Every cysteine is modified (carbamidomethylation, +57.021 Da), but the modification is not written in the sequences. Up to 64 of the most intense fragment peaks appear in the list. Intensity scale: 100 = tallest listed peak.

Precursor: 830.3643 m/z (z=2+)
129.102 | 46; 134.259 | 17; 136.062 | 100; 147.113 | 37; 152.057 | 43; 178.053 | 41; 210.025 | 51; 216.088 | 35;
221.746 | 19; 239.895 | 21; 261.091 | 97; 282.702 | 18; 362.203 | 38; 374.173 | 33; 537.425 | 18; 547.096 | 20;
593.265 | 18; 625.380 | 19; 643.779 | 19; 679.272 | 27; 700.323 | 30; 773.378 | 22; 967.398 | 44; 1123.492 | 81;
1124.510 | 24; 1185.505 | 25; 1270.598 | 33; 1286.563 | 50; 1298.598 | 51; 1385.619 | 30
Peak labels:
147.113 y1
679.272 y5
967.398 y7
1123.492 y9
643.779 y10²⁺
700.323 y11²⁺
261.091 b2
374.173 b3
129.102 y1-H2O
Rank 1: MEIYGVCKECQDK
Chance of being right: 0.99
Theoretical neutral mass: 1658.7103 Da
Precursor error: +2.3 ppm
Intensity explained: 37%
Bonds covered: 6 of 12
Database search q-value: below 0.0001
Source protein: Peroxide-responsive repressor PerR (perR, Q9RQL3)
Location: 136-148
Protein's organism: Staphylococcus aureus
Observed mass: 1658.714 Da
Stretches of unproven order: M1-E2, G5-V6, C7-K8, E9-D12

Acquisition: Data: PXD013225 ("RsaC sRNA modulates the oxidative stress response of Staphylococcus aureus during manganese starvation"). Sample origin: Staphylococcus aureus. Conditions of this sample: material: cytoplasmic proteins; method: label-free nanoLC-MS/MS. The proteins had been digested by trypsin.